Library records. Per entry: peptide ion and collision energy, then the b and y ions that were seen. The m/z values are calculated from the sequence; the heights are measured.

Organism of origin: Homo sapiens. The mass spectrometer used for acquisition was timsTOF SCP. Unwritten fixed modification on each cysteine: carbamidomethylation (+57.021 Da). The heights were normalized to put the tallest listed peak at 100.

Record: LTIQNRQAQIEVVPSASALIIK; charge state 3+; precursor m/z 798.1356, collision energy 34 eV
358.239 4 y7++
373.281 34 y3
450.282 50 y9++
456.282 30 b4
463.264 34 b8++
486.365 20 y4
499.816 41 y10++
527.294 51 b9++
549.350 42 y11++
570.325 33 b5
583.836 57 b10++
644.434 11 y6
648.357 68 b11++
697.891 67 b12++
715.471 39 y7
726.426 23 b6
734.443 25 y14++
747.425 57 b13++
802.503 33 y8
839.468 19 b15++
854.484 22 b7
899.556 100 y9
925.521 50 b8
998.624 17 y10
1053.580 26 b9
1097.693 42 y11
1166.664 32 b10
1295.707 36 b11
1493.844 27 b13

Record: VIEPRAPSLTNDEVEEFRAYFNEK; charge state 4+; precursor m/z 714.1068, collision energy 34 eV
342.202 34 b3
390.198 48 y3
537.267 70 y4
537.772 54 y8++
595.356 52 b5
602.293 39 y9++
666.393 66 b6
666.815 68 y10++
716.349 100 y11++
780.870 41 y12++
838.384 69 y13++
850.478 61 b8
895.405 52 y14++
945.929 85 y15++
963.562 37 b9
1002.471 62 y16++
1045.987 57 y17++
1094.513 63 y18++
1332.622 26 y10

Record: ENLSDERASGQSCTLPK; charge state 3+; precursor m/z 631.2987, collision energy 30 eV
244.093 42 b2
667.330 100 y12++
705.360 43 y6
724.844 84 y13++
768.360 88 y14++
824.902 91 y15++
890.440 45 y8

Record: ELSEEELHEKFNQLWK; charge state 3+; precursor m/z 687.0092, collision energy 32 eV
330.166 49 b3
574.335 44 y4
615.325 100 y9++
671.867 81 y10++
688.378 67 y5
717.294 68 b6
736.388 53 y11++
743.346 47 b12++
800.910 89 y12++
835.446 58 y6
908.947 84 y14++

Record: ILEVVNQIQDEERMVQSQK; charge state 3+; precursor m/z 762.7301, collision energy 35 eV
356.218 50 b3
362.203 45 y3
438.740 49 y7++
455.286 36 b4
490.262 60 y4
554.355 48 b5
567.782 58 y9++
625.296 46 y10++
689.325 100 y11++
745.867 77 y12++
809.896 61 y13++
866.918 62 y14++
876.472 28 y7
916.452 81 y15++
965.986 43 y16++
1030.507 61 y17++
1087.050 23 y18++
1134.557 18 y9

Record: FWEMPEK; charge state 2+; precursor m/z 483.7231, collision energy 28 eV
276.155 94 y2
334.155 38 b2
373.208 100 y3
463.198 38 b3
504.249 47 y4
633.291 37 y5
819.371 61 y6

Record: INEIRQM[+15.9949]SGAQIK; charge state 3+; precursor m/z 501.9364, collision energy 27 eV
260.197 32 y2
357.177 41 b3
388.255 26 y3
459.293 40 y4
470.261 36 b4
516.314 18 y5
517.774 47 y9++
574.316 68 y10++
603.346 9 y6
622.806 56 b11++
638.838 100 y11++
695.859 85 y12++
754.421 10 b6
878.440 20 y8

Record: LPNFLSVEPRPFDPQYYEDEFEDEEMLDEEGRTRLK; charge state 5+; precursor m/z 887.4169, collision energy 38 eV
416.298 8 y3
608.836 85 y10++
672.372 97 b6
674.356 47 y11++
756.896 31 b13++
860.912 38 y14++
869.452 81 b15++
925.433 89 y15++
950.983 62 b16++
998.968 93 y16++
1097.036 29 b18++
1121.002 100 y18++
1154.550 76 b19++

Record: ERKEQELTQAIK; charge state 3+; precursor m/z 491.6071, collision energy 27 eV
260.197 53 y2
331.234 35 y3
400.698 78 b6++
414.246 47 b3
457.241 90 b7++
459.293 65 y4
507.764 91 b8++
543.289 96 b4
560.340 100 y5
571.794 86 b9++
607.312 65 b10++
663.854 86 b11++
671.347 8 b5
673.424 81 y6
800.390 69 b6
802.467 63 y7
1014.521 34 b8
1213.617 58 b10

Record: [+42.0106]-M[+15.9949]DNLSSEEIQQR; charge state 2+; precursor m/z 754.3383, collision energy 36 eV
303.178 38 y2
419.123 100 b3
431.236 67 y3
532.207 68 b4
544.320 40 y4
619.239 31 b5
673.363 99 y5
802.405 52 y6
889.437 42 y7
964.356 47 b8
976.469 45 y8
1089.553 44 y9
1318.623 40 y11

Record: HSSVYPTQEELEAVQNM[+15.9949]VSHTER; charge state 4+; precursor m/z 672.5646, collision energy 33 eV
304.162 50 y2
312.130 77 b3
405.209 47 y3
411.199 26 b4
438.206 49 y7++
450.714 70 b8++
495.227 75 y8++
515.235 100 b9++
542.268 65 y4
559.256 96 y9++
574.262 69 b5
608.791 77 y10++
629.300 66 y5
636.299 90 b11++
644.309 77 y11++
671.315 74 b6
708.830 90 y12++
728.369 50 y6
765.372 58 y13++
772.362 56 b7
829.894 67 y14++
894.415 82 y15++
900.421 24 b8
958.444 49 y16++
989.447 35 y8
1008.968 56 y17++
1029.464 29 b9

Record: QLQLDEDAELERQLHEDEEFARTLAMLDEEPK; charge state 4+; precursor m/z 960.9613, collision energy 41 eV
244.166 21 y2
370.208 84 b3
483.293 70 b4
502.251 79 y4
598.320 82 b5
760.893 100 y13++
842.389 40 b7
1031.987 58 b17++
1440.697 53 b12

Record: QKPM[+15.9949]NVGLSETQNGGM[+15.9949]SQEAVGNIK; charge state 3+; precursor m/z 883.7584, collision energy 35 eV
260.197 50 y2
431.261 64 y4
501.249 60 b4
530.330 56 y5
546.771 75 y10++
601.298 91 b11++
601.367 64 y6
615.292 63 b5
665.327 83 b12++
714.360 24 b6
722.348 100 b13++
724.844 86 y14++
730.409 50 y7
750.859 60 b14++
775.367 84 y15++
779.370 50 b15++
852.888 64 b16++
858.468 55 y8
883.405 74 y17++
884.466 39 b8
945.500 44 y9
960.433 60 b18++
968.457 66 y19++
971.498 48 b9
1024.954 71 b19++
1060.473 94 b20++
1100.541 59 b10
1195.539 78 b23++
1201.588 33 b11
1206.578 15 y12

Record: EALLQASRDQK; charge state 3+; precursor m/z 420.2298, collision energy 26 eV
275.171 41 y2
390.198 73 y3
416.717 94 y7++
473.259 49 y8++
529.801 100 y9++
546.299 35 y4
633.331 58 y5
704.369 73 y6
832.427 38 y7